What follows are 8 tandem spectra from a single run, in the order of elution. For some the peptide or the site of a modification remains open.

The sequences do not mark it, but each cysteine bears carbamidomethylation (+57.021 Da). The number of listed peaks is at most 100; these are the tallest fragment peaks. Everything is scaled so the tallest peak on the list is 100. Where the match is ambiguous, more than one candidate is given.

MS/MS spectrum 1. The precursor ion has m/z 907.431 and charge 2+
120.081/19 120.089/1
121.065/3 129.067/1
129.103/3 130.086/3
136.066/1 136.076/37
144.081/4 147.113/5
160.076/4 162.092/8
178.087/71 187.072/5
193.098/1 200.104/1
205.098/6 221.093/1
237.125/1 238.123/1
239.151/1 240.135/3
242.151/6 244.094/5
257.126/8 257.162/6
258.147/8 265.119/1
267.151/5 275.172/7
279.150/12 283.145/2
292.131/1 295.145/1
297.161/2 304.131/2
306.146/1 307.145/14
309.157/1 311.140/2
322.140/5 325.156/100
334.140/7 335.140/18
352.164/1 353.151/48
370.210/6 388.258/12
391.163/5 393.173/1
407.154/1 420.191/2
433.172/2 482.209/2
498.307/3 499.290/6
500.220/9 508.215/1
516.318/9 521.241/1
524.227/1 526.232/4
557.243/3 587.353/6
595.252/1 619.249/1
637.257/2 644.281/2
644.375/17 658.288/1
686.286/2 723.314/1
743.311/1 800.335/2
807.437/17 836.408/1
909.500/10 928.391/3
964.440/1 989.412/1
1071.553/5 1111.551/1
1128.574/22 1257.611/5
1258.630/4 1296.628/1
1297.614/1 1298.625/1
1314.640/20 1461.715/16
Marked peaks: 147.113 is y1; 275.172 is y2; 388.258 is y3; 516.318 is y4; 587.353 is y5; 644.375 is y6; 807.437 is y7; 1071.553 is y9; 1128.574 is y10; 1257.611 is y11; 1314.640 is y12; 1461.715 is y13; 353.151 is b2; 500.220 is b3; 557.243 is b4; 686.286 is b5; 743.311 is b6; 129.103 is y1-H2O; 130.086 is y1-NH3; 257.162 is y2-H2O; 258.147 is y2-NH3; 498.307 is y4-H2O; 499.290 is y4-NH3; 1111.551 is y10-NH3; 1296.628 is y12-H2O; 1297.614 is y12-NH3; 335.140 is b2-H2O; 482.209 is b3-H2O; 989.412 is b8-H2O; 178.087 is a1; 325.156 is a2; 658.288 is a5; 129.067 is internal GA; 187.072 is internal GE; 193.098 is internal GY-CO; 200.104 is internal AQ; 205.098 is internal FG; 221.093 is internal GY; 237.125 is internal YT-CO; 242.151 is internal QL; 244.094 is internal GEG; 257.126 is internal GAQ; 265.119 is internal YT; 267.151 is internal FF-CO; 292.131 is internal YGA; 295.145 is internal FF; 304.131 is internal GYT-H2O; 322.140 is internal GYT; 334.140 is internal FGE; 352.164 is internal FFG; 370.210 is internal QLQ; 391.163 is internal FGEG; 420.191 is internal YGAQ; 120.081 is F immonium; 136.076 is Y immonium; 1298.625 is y12-NH3 13C
Rank 1: (+42.01)-YFFGEGYTYGAQLQK
Match confidence: 0.75
Also possible: another sequence or form (prob. 0.25)

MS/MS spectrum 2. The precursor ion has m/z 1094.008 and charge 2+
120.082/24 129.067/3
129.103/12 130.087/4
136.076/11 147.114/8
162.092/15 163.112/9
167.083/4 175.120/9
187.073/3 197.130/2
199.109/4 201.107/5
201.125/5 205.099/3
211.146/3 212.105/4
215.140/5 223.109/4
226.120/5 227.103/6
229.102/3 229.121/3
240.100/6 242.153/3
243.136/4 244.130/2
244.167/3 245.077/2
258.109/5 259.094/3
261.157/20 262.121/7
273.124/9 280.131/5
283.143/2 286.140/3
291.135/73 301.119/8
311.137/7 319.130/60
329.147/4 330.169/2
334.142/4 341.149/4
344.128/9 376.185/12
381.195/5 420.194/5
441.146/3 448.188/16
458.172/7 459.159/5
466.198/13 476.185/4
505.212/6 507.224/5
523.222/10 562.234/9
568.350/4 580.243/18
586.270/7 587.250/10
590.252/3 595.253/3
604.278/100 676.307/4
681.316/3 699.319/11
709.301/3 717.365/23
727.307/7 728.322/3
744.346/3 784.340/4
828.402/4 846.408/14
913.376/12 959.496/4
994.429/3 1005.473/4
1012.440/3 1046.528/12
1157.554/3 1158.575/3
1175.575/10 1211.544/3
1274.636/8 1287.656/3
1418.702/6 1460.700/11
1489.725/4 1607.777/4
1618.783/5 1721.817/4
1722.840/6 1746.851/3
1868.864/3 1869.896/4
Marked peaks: 147.114 is y1; 261.157 is y2; 376.185 is y3; 507.224 is y4; 604.278 is y5; 717.365 is y6; 846.408 is y7; 959.496 is y8; 1046.528 is y9; 1175.575 is y10; 1274.636 is y11; 1460.700 is y13; 1607.777 is y14; 1721.817 is y16; 319.130 is b2; 466.198 is b3; 523.222 is b4; 580.243 is b5; 727.307 is b6; 784.340 is b7; 913.376 is b8; 1012.440 is b9; 129.103 is y1-H2O; 130.087 is y1-NH3; 244.130 is y2-NH3; 586.270 is y5-H2O; 587.250 is y5-NH3; 828.402 is y7-H2O; 1157.554 is y10-H2O; 301.119 is b2-H2O; 448.188 is b3-H2O; 505.212 is b4-H2O; 562.234 is b5-H2O; 709.301 is b6-H2O; 994.429 is b9-H2O; 291.135 is a2; 699.319 is a6; 187.073 is internal GE; 201.107 is internal PM-CO; 201.125 is internal SI; 205.099 is internal FG; 211.146 is internal LP; 215.140 is internal IE-CO; 229.102 is internal PM; 229.121 is internal EV; 243.136 is internal IE; 262.121 is internal FGG; 286.140 is internal GEV; 330.169 is internal ESI; 334.142 is internal FGE; 344.128 is internal PMD; 458.172 is internal PMDN; 120.082 is F immonium; 136.076 is Y immonium
Rank 1: (+26.02)-EYFGGFGEVESIELPMDNK
Match confidence: 0.85
Also possible: another sequence or form (prob. 0.15)

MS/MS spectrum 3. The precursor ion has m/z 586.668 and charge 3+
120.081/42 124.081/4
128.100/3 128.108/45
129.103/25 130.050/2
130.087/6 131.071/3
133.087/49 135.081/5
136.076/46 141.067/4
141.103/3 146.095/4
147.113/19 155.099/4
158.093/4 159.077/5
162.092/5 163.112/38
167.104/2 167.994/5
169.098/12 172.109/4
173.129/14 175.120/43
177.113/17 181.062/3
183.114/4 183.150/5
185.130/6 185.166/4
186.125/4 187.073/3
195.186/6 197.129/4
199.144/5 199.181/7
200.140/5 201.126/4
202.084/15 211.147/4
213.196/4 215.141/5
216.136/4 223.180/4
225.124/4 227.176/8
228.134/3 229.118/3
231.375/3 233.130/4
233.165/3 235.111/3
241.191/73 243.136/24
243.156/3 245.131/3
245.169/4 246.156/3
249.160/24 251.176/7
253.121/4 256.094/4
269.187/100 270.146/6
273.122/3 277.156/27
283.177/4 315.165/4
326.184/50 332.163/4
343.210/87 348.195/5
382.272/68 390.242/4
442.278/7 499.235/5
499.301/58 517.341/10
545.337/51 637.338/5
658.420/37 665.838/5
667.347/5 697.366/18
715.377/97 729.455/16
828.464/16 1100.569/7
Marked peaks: 175.120 is y1; 246.156 is y2; 343.210 is y3; 172.109 is y3++; 442.278 is y4; 499.301 is y5; 715.377 is y7; 828.464 is y8; 1100.569 is y11; 269.187 is b2; 382.272 is b3; 545.337 is b4; 658.420 is b5; 729.455 is b6; 158.093 is y1-NH3; 326.184 is y3-NH3; 697.366 is y7-H2O; 251.176 is b2-H2O; 128.108 is a1; 241.191 is a2; 517.341 is a4; 141.067 is internal AS-H2O; 141.103 is internal PA-CO; 159.077 is internal AS; 169.098 is internal PA; 185.130 is internal LA; 197.129 is internal VP; 199.181 is internal LI-CO; 200.140 is internal NL-CO; 202.084 is internal SN; 215.141 is internal LE-CO; 225.124 is internal LE-H2O; 227.176 is internal LI; 228.134 is internal NL; 243.136 is internal LE; 249.160 is internal IY-CO; 273.122 is internal ASN; 277.156 is internal IY; 348.195 is internal YLA; 390.242 is internal LIY; 136.076 is Y immonium
Rank 1: (+42.01)-LLIYLASNLESGVPAR
Match confidence: 0.90

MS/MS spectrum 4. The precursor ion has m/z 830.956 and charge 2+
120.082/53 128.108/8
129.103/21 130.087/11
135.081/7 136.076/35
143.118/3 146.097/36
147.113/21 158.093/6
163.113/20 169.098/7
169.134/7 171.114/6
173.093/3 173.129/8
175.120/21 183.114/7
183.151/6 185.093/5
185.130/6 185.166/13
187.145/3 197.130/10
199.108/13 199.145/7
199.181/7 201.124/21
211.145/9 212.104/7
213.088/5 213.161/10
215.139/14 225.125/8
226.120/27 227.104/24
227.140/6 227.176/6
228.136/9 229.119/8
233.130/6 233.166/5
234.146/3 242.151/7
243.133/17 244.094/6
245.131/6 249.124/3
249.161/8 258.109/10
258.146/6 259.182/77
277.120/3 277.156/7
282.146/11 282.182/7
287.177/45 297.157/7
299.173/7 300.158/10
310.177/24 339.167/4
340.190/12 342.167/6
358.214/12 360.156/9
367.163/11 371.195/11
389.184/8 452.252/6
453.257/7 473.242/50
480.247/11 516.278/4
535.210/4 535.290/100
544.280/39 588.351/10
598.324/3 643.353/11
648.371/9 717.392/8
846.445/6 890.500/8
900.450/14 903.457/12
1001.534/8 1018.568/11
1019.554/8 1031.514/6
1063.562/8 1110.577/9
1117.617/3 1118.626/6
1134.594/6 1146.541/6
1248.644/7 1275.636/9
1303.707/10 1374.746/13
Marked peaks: 147.113 is y1; 310.177 is y2; 535.290 is y4; 648.371 is y5; 890.500 is y7; 1018.568 is y8; 1117.617 is y9; 1303.707 is y11; 1374.746 is y12; 287.177 is b2; 358.214 is b3; 473.242 is b4; 544.280 is b5; 643.353 is b6; 900.450 is b8; 129.103 is y1-H2O; 130.087 is y1-NH3; 1001.534 is y8-NH3; 259.182 is a2; 143.118 is internal AV-CO; 171.114 is internal AV; 183.151 is internal LP-CO; 199.181 is internal LL-CO; 211.145 is internal LP; 215.139 is internal EL-CO; 225.125 is internal EL-H2O; 226.120 is internal PQ; 227.176 is internal LL; 228.136 is internal VQ; 243.133 is internal EL; 258.109 is internal QE; 299.173 is internal AVQ; 371.195 is internal QEL; 389.184 is internal PQY; 120.082 is F immonium; 136.076 is Y immonium
Rank 1: (+26.02)-LFADAVQELLPQYK
Match confidence: 0.90

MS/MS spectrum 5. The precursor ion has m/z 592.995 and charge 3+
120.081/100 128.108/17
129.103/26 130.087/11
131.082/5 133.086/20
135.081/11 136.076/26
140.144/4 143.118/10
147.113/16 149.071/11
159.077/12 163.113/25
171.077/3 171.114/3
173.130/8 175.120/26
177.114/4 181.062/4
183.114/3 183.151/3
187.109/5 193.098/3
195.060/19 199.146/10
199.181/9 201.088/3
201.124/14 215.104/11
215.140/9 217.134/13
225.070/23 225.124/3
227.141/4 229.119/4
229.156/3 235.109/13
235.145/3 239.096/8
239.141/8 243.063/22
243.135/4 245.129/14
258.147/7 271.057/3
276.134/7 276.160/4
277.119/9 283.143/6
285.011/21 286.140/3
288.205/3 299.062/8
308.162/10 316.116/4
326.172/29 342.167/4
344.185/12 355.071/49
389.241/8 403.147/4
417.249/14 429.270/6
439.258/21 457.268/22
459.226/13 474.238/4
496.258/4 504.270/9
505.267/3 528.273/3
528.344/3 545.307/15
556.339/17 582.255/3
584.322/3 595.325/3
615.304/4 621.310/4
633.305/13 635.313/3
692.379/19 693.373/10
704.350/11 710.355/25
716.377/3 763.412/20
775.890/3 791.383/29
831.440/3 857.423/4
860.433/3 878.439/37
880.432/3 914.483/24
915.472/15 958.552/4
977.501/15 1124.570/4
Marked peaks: 175.120 is y1; 417.249 is y3; 545.307 is y4; 692.379 is y5; 763.412 is y6; 878.439 is y7; 977.501 is y8; 1124.570 is y9; 344.185 is b3; 457.268 is b4; 556.339 is b5; 528.273 is y4-NH3; 860.433 is y7-H2O; 239.141 is b2-H2O; 326.172 is b3-H2O; 439.258 is b4-H2O; 128.108 is a1; 229.156 is a2; 429.270 is a4; 528.344 is a5; 286.140 is internal VDA; 459.226 is internal PFVD; 120.081 is F immonium
Rank 1: (+42.01)-LTSLVPFVDAFQLER
Match confidence: 0.90

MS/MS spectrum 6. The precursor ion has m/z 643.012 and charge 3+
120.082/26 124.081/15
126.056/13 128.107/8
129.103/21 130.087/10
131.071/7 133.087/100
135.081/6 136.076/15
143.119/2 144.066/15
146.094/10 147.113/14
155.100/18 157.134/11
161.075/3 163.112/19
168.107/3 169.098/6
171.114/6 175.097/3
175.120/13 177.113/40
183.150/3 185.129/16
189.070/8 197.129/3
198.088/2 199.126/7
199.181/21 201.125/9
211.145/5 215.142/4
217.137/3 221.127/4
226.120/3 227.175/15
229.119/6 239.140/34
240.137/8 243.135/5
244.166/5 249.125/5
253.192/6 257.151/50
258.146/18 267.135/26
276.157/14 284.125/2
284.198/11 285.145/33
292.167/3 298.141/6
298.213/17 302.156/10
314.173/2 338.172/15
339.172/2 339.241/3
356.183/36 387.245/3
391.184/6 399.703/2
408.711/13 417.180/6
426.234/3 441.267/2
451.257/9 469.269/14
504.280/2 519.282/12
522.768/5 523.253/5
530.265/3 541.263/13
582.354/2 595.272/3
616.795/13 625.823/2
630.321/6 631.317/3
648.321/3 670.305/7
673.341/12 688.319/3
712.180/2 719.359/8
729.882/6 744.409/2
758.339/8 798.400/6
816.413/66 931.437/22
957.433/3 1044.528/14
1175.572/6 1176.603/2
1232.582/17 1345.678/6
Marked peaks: 147.113 is y1; 276.157 is y2; 391.184 is y3; 519.282 is y4; 648.321 is y5; 719.359 is y6; 816.413 is y7; 408.711 is y7++; 931.437 is y8; 1044.528 is y9; 522.768 is y9++; 1175.572 is y10; 1232.582 is y11; 616.795 is y11++; 1345.678 is y12; 673.341 is y12++; 729.882 is y13++; 285.145 is b2; 356.183 is b3; 469.269 is b4; 582.354 is b5; 129.103 is y1-H2O; 130.087 is y1-NH3; 258.146 is y2-H2O; 630.321 is y5-H2O; 798.400 is y7-H2O; 399.703 is y7-H2O++; 267.135 is b2-H2O; 338.172 is b3-H2O; 451.257 is b4-H2O; 144.066 is a1; 257.151 is a2; 143.119 is internal LG-CO; 157.134 is internal LA-CO; 161.075 is internal GM-CO; 169.098 is internal PA; 171.114 is internal LG; 185.129 is internal LA; 189.070 is internal GM; 199.181 is internal IL-CO; 201.125 is internal LD-CO; 227.175 is internal IL; 229.119 is internal LD; 284.125 is internal DPA; 284.198 is internal LLG; 298.141 is internal PAE; 298.213 is internal LAI; 302.156 is internal LGM; 417.180 is internal GMLD; 426.234 is internal PAEK; 541.263 is internal PAEKD; 670.305 is internal PAEKDE
Rank 1: (+42.01)-ELAILLGMLDPAEKDEK
Match confidence: 0.85
Also possible: another sequence or form (prob. 0.15)

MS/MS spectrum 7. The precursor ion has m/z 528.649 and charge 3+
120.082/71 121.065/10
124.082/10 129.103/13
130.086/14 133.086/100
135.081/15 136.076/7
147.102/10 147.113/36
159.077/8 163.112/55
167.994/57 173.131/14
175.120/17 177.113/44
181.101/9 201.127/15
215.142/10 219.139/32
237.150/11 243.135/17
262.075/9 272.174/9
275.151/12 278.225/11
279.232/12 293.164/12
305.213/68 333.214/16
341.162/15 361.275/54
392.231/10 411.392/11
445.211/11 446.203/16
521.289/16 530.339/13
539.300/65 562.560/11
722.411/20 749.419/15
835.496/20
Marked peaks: 147.113 is y1; 333.214 is y3; 722.411 is y6; 835.496 is y7; 293.164 is b2; 392.231 is b3; 539.300 is b4; 129.103 is y1-H2O; 130.086 is y1-NH3; 215.142 is y4-NH3++; 275.151 is b2-H2O; 521.289 is b4-H2O; 120.082 is F immonium
Rank 1: (+42.01)-HLVFPLLEFLSVK
Match confidence: 0.90

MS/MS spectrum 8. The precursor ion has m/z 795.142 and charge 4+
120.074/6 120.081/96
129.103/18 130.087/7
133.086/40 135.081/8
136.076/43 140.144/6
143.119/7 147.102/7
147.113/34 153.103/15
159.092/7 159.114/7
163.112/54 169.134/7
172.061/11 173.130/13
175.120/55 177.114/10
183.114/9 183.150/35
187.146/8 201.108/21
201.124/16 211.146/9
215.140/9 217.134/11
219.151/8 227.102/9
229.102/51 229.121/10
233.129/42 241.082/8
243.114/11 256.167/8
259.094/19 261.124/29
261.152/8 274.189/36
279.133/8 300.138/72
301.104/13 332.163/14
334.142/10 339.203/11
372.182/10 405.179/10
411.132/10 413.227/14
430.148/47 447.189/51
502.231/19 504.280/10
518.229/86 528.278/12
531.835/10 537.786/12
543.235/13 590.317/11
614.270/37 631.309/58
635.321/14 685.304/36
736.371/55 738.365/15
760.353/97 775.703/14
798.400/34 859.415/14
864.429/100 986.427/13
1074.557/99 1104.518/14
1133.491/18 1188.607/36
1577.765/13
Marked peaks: 175.120 is y1; 274.189 is y2; 504.280 is y4; 635.321 is y5; 736.371 is y6; 864.429 is y7; 1074.557 is y9; 537.786 is y9++; 1188.607 is y10; 1577.765 is y14; 261.124 is b2; 332.163 is b3; 447.189 is b4; 518.229 is b5; 631.309 is b6; 760.353 is b7; 859.415 is b8; 243.114 is b2-H2O; 233.129 is a2; 173.130 is internal LS-CO; 183.114 is internal LS-H2O; 183.150 is internal IP-CO; 201.108 is internal PM-CO; 201.124 is internal LS; 211.146 is internal IP; 229.102 is internal PM; 229.121 is internal EV; 300.138 is internal PMA; 334.142 is internal FAD; 339.203 is internal PIQ; 405.179 is internal FADA; 120.081 is F immonium
Rank 1: (+42.01)-AFADALEVIPMALSENSGMNPIQTMTEVR
Match confidence: 0.90

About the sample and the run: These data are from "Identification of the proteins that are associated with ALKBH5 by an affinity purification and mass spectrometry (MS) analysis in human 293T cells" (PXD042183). The sample was obtained from Homo sapiens. Affinity purification-mass spectrometry to identify proteins interacting with the m6A demethylase ALKBH5. HA-tagged ALKBH5 was expressed in human 293T cells, and nuclear extracts were purified with anti-HA antibody. Sample details: strain: HEK293T; material: nuclear extract; genotype: overexpression of HA-tagged ALKBH5; treatment: anti-HA affinity purification (bait HA-ALKBH5); medium: DMEM with 10% fetal bovine serum; extract: anti-HA immunoprecipitate, in-gel. Proteolysis: trypsin. The spectra come from Q Exactive, and fragmentation was by HCD.